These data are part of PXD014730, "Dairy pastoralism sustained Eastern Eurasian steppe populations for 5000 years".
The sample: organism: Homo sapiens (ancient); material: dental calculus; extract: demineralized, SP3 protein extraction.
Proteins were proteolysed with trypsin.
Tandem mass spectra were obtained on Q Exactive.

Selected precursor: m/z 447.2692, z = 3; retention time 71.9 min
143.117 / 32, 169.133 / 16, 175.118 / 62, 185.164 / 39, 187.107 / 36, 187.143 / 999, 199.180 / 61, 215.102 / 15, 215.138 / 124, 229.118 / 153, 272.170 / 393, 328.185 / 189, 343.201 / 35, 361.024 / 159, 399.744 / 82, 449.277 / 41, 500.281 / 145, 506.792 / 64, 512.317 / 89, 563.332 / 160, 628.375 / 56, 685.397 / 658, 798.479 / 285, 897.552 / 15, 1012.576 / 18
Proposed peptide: TLLDVIGKVEPR
Estimated confidence: confident, 99%
Modified residues: none | Calculated mass: 1338.7871 Da | Backbone bonds with an ion: 9 of 11 | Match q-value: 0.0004
Marked peaks:
143.117 / 32 none, 169.133 / 16 none, 175.118 / 62 y1, 185.164 / 39 none, 187.107 / 36 int. DV-CO, 187.143 / 999 a2, 199.180 / 61 none, 215.102 / 15 int. DV, 215.138 / 124 b2, 229.118 / 153 int. LD, 272.170 / 393 y2, 328.185 / 189 int. LDV, 343.201 / 35 y6^2, 361.024 / 159 none, 399.744 / 82 y7^2, 449.277 / 41 y8^2, 500.281 / 145 y4, 506.792 / 64 y9^2, 512.317 / 89 none, 563.332 / 160 y10^2, 628.375 / 56 y5, 685.397 / 658 y6, 798.479 / 285 y7, 897.552 / 15 y8, 1012.576 / 18 y9